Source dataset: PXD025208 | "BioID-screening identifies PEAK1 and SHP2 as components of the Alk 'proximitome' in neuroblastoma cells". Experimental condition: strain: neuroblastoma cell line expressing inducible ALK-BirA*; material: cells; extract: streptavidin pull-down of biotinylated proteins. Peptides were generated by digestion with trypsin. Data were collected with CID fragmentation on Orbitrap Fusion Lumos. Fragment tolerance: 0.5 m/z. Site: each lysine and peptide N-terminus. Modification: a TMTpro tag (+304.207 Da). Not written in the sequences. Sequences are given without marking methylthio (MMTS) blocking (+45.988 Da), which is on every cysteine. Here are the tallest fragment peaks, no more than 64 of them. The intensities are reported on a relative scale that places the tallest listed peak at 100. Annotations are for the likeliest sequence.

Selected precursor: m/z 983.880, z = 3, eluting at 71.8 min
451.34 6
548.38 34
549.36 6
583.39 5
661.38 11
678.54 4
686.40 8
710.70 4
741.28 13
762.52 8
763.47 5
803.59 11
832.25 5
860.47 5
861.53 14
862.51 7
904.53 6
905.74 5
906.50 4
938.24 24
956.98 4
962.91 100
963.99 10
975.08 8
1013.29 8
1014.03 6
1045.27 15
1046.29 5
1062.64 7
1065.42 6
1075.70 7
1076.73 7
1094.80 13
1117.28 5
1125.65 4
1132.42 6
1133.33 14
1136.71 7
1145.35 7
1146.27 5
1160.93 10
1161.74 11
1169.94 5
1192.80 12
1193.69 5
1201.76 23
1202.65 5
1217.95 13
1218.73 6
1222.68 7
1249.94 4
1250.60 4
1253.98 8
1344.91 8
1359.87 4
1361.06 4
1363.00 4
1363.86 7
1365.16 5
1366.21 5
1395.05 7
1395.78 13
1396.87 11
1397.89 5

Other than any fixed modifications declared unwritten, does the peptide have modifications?
Yes, specifically oxidation on M3.

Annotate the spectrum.
451.34 y1 +K | 548.38 y2 +P | 661.38 y3 +L | 762.52 y4 +T | 861.53 y5 +V | 1075.70 y7 +VD | 1344.91 y10 +GPD | 686.40 b3 +FSM(ox) | 803.59 b9++ | 938.24 b12++ +GPD | 1045.27 b14++ +VD | 1094.80 b15++ +V | 1145.35 b16++ +T | 1201.76 b17++ +L | 1192.80 b17-H2O++ | 549.36 y2 isotope | 763.47 y4 isotope | 862.51 y5 isotope

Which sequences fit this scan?
FSM(ox)PGFKGEGPDVDVTLPK
Assignment confidence: near certain, 99%

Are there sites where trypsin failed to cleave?
Yes, 1: after K7.

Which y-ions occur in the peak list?
y1, y2, y3, y4, y5, y7 and y10.

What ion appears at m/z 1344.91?
For m/z 1344.91, the assignment is y10: the last 10 residues (GPDVDVTLPK), charge 1+.